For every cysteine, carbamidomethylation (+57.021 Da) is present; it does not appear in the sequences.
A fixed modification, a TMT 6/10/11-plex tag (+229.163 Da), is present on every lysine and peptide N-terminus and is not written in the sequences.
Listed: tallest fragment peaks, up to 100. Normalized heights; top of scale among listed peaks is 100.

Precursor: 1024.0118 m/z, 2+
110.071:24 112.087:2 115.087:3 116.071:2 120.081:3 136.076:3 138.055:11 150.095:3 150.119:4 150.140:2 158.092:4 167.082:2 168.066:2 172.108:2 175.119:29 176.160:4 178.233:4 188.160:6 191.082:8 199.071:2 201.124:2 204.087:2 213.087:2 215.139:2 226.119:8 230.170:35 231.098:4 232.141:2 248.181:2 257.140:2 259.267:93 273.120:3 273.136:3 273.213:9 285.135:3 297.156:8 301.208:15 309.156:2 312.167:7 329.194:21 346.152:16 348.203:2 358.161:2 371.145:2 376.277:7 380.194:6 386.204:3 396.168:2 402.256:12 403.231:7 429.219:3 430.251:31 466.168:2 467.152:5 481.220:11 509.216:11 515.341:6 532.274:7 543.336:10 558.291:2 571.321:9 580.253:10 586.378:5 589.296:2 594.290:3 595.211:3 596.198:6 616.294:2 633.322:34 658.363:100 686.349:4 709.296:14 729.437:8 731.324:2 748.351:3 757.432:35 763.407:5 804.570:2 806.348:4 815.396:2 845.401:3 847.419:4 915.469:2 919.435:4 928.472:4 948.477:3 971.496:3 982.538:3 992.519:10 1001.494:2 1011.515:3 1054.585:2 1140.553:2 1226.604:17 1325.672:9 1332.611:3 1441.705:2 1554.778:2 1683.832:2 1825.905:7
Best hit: AEIDVPQAM(ox)VDTELDR [0.99]
Formula: C83[13C]4H144N21[15N]O32S
Monoisotopic mass: 2046.0142 Da
Error: -2.5 ppm
Intensity explained: 49%
Measured neutral mass: 2046.009 Da
Peptide ends: one end was not made by the enzyme
Stretches of unproven order: P6-Q7, A8-M9, L14-D15
Identified fragments: {"immonium R-NH3": 112.09, "y1-NH3": 158.09, "y1": 175.12, "tag ion": 230.17, "y2-NH3": 273.12, "a1": 273.21, "int. PQA": 297.16, "b1": 301.21, "int. EID": 358.16, "y3-NH3": 386.20, "a2": 402.26, "y3": 403.23, "b2": 430.25, "a3": 515.34, "y4": 532.27, "b3": 543.34, "y5-NH3": 616.29, "y5": 633.32, "b4": 658.36, "a5": 729.44, "y6-NH3": 731.32, "y6": 748.35, "b5": 757.43, "y7": 847.42, "b7": 982.54, "y9-CH4SO": 1001.49, "y11-CH4SO": 1226.60, "y12-CH4SO": 1325.67}

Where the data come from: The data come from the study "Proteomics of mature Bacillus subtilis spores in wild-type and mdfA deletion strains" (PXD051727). Taxonomy: Bacillus subtilis PY79. Proteins were cut into peptides with trypsin. Measured on Orbitrap Fusion.